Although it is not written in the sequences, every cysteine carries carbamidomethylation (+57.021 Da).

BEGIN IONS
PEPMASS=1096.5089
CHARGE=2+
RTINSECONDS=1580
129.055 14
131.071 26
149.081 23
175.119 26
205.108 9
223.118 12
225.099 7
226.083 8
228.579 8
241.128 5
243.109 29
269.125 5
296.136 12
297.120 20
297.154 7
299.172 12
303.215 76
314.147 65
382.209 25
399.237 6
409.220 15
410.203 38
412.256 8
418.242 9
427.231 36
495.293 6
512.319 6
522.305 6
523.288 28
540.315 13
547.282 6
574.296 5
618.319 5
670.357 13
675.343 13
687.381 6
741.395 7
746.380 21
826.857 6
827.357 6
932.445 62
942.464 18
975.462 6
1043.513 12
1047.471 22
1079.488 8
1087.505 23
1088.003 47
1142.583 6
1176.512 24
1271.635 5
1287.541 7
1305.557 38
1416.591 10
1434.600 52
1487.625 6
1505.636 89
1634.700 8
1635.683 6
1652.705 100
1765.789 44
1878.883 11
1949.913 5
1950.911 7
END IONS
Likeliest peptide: QNALLFAEEEDGEAGAEDKR (0.99)
Modifications: none
Molecular formula: C91H142N26O37
Matched intensity: 85%
Backbone bonds with an ion: 17 of 19
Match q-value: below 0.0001
From protein: Neurosecretory protein VGF (VGF, O15240)
Residues: 400-419
Species: Homo sapiens
Peaks accounted for:
1652.705: y15
1505.636: y14
303.215: y2
314.147: b3
932.445: y9
1434.600: y13
1088.003: precursor-17^2
1765.789: y16
410.203: b4-17
1305.557: y12
427.231: b4
243.109: b2
523.288: b5-17
175.119: y1
1176.512: y11
1087.505: precursor-18^2
1047.471: y10
746.380: y7
297.120: b3-17
409.220: b4-18
540.315: b5
675.343: y6
670.357: b6-17
299.172: int NAL
296.136: b3-18
1878.883: y17
1416.591: y13-18
418.242: y3
412.256: int NALL
1634.700: y15-18
226.083: b2-17
741.395: b7-17
225.099: b2-18
1287.541: y12-18
1950.911: y18 iso1
827.357: y15^2 iso1
399.237: a4
522.305: b5-18
1635.683: y15-17
1487.625: y14-18
512.319: a5
687.381: b6
547.282: y4
975.462: y18^2
826.857: y15^2
1949.913: y18
618.319: y5

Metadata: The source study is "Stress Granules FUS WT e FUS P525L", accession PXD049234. Biological source: Homo sapiens. Recorded for this sample: material: stress granule immunoprecipitate; genotype: FUS P525L; treatment: anti-GFP pull-down (GFP-G3BP1); stress: sodium arsenite 0.5 mM. The proteins underwent trypsin digestion. Fragment spectra were generated by HCD and measured on Orbitrap Exploris 480.